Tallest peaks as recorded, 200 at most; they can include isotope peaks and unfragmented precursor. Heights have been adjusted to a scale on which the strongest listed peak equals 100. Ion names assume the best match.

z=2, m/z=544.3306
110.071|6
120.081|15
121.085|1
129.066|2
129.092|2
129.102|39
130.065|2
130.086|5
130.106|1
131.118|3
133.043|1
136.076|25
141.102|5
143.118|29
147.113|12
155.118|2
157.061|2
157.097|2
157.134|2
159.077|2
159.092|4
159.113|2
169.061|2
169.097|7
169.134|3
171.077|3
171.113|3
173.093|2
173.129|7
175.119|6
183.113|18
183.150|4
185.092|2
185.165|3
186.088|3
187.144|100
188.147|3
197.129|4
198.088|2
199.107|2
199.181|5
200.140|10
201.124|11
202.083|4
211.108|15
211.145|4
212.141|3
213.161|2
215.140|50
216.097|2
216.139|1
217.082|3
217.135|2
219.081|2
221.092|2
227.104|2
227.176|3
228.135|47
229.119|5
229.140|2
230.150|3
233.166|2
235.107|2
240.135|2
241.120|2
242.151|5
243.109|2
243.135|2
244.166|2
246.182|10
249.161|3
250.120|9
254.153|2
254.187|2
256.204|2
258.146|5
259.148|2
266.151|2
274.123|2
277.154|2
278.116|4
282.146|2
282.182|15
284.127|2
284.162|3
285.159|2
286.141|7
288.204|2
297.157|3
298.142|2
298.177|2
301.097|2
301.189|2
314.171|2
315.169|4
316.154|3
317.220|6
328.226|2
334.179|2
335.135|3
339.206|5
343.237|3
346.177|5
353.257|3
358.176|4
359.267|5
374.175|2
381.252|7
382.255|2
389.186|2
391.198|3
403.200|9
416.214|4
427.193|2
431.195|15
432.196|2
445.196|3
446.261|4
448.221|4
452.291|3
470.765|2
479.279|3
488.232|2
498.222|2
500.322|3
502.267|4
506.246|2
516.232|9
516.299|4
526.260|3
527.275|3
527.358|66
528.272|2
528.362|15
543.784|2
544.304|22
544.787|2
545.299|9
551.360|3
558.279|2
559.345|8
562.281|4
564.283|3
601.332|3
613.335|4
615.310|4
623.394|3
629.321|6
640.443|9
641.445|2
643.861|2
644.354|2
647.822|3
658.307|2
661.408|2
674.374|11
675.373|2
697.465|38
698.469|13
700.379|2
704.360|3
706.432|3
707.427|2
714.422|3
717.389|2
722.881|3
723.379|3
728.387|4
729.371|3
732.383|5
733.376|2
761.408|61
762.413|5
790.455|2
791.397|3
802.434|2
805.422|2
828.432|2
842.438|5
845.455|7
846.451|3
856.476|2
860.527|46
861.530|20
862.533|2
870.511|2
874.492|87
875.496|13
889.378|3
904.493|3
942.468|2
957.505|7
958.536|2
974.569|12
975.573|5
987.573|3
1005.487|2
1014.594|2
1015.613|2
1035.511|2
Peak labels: 147.113 [y1 +K], 246.182 [y2 +V], 359.267 [y3 +I], 527.358 [y5 +PA], 640.443 [y6 +I], 697.465 [y7 +G], 860.527 [y8 +Y], 974.569 [y9 +N], 228.135 [b2 +LN], 391.198 [b3 +Y], 448.221 [b4 +G], 129.102 [y1-H2O], 130.086 [y1-NH3], 479.279 [y9-NH3 2+], 211.108 [b2-NH3], 374.175 [b3-NH3], 431.195 [b4-NH3], 200.140 [a2], 282.182 [int(IPA)], 334.179 [int(YGI)], 335.135 [int(NYG)], 339.206 [int(GIPA)], 381.252 [int(PAIV)], 136.076 [immonium Y], 130.106 [y1-H2O 13C], 229.140 [b2 13C], 382.255 [int(PAIV) 13C], 432.196 [b4-NH3 13C], 528.362 [y5 13C], 641.445 [y6 13C], 698.469 [y7 13C], 861.530 [y8 13C], 862.533 [y8 13C2], 975.573 [y9 13C]
Rank 1: LNYGIPAIVK (confidence 99%)
Modified residues: none | Elemental formula: C52H86N12O13 | Bonds covered: 8 of 9 | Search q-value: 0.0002 | Protein: Junction plakoglobin (JUP, P14923) | Residues: 478-487 | Order not shown by the fragments: P6-A7

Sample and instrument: Species: Homo sapiens. Recorded for this sample: strain: HEK-293T; material: cells; genotype: Flag-CDK4 overexpression; treatment: anti-Flag immunoprecipitation; time: 48 h after transfection; extract: Flag M2-agarose pull-down, SDS-PAGE. Digestion of the proteins employed trypsin. Mass spectrometer Orbitrap Fusion Lumos, fragmentation HCD.